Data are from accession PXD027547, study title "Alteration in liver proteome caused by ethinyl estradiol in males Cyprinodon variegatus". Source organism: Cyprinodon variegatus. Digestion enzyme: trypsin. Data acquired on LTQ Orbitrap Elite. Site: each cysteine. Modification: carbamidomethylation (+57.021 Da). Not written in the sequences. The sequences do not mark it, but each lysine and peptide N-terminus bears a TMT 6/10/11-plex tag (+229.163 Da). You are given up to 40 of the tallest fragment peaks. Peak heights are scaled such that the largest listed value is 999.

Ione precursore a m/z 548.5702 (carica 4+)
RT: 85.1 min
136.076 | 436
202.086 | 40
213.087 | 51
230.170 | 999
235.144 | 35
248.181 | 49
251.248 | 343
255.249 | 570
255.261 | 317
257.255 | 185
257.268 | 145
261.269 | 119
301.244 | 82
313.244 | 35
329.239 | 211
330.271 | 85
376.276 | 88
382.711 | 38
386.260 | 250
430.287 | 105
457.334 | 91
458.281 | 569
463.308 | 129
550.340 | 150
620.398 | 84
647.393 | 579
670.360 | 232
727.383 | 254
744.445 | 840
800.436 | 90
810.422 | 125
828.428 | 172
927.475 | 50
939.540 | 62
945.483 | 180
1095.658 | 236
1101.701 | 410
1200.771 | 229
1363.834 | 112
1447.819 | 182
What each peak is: y1 +K (376.276), y2 +S (463.308), y3 +S (550.340), y4 +P (647.393), y5 +P (744.445), y6 +K (1101.701), y7 +V (1200.771), y8 +Y (1363.834), b1 +V (329.239), b2 +E (458.281), b4 +PD (670.360), b5 +G (727.383), b6 +T (828.428), b9 +YVK (1447.819), b6-H2O (810.422), a1 (301.244), a2 (430.287), a6 (800.436), internal PD (213.087), internal VK (457.334), internal YVK (620.398), imm. Y (136.076), intact tag (230.170)
Top hit: VEPDGTYVKPPSSK
Certainty: secure, 99%
Modifications: only the fixed ones
Chemical formula: C91[13C]12H166N19[15N]3O29
Precursor error: +0.6 ppm
Backbone bonds with an ion: 12 of 13
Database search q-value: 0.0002